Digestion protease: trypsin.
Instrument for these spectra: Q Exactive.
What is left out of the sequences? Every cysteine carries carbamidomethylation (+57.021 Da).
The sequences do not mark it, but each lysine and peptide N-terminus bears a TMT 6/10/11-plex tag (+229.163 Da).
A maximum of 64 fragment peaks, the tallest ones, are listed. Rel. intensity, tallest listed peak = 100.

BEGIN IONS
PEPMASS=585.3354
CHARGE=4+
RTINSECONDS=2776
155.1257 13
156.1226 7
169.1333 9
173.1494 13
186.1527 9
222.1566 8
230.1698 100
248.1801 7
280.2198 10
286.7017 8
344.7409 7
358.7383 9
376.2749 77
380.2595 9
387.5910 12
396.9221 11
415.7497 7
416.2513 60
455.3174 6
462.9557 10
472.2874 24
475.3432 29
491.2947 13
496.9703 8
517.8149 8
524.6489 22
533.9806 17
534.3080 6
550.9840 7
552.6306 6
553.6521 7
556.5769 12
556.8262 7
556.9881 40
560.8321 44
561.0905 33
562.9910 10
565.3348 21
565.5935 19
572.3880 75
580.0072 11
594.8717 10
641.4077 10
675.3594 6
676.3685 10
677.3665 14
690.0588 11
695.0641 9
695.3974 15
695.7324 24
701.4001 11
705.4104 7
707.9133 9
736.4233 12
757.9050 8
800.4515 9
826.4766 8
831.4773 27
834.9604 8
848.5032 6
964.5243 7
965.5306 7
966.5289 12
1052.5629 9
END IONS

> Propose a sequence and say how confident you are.
KEDKPEGQS[Phospho]PVK
Probability correct: 99%

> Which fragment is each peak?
[(376.27, "y1"), (475.34, "y2"), (286.70, "y3++"), (358.74, "b2++"), (416.25, "b3++"), (396.92, "b4+++"), (472.29, "b6+++"), (491.29, "b7+++"), (533.98, "b8+++"), (230.17, "cleaved tag")]